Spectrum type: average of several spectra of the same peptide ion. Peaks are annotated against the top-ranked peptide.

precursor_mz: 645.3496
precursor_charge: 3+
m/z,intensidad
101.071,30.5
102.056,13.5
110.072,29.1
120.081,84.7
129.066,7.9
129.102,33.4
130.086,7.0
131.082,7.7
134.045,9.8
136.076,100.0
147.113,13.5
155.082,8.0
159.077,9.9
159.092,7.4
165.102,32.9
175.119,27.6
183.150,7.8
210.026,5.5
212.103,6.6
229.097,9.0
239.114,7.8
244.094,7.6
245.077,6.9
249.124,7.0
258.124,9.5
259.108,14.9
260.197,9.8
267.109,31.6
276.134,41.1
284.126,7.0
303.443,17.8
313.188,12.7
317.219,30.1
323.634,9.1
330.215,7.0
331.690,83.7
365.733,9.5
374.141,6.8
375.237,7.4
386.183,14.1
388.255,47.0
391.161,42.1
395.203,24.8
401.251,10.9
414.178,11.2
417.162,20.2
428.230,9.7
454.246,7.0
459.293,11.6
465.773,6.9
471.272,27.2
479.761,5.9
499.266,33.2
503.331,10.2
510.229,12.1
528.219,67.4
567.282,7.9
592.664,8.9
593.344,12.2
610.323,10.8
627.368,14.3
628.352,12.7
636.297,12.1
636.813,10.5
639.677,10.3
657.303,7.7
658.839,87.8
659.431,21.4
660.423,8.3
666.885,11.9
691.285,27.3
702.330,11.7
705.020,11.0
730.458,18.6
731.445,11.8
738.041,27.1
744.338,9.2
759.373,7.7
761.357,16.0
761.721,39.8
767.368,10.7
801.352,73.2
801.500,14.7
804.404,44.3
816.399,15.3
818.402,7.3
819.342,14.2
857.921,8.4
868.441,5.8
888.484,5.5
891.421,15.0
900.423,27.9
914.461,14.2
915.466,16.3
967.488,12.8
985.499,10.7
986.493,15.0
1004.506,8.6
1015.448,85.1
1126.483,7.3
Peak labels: y1 +R (175.119), y3 +TV (375.237), y4 +K (503.331), y6^2+ +GV (330.215), y7 +A (730.458), y7^2+ (365.733), y8 +A (801.500), y8^2+ (401.251), y9^2+ +E (465.773), y12^2+ +AAL (593.344), y13^2+ +F (666.885), y17^2+ (888.484), y17^3+ (592.664), b2 +GT (159.077), b9 (891.421), b10 +L (1004.506), b11^2+ +E (567.282), b3-H2O (212.103), b10-H2O (986.493), a2 (131.082), precursor-NH3^3+ (639.677), immonium E (102.056), immonium F (120.081)
Likeliest peptide: GTADEKFAALEAAGVKTVR (99%)
PTMs: none
Calculated mass: 1933.0269 Da
Backbone bonds with an ion: 11 of 18
Source protein: Succinate--CoA ligase [ADP-forming] subunit alpha (sucD, P0AGE9)
Protein positions: 257-275
Residues whose order the peaks leave open: G1-T2, A3-K6, G14-V15, T17-V18

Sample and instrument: Organism: Escherichia coli. MS2 fragmentation method: HCD.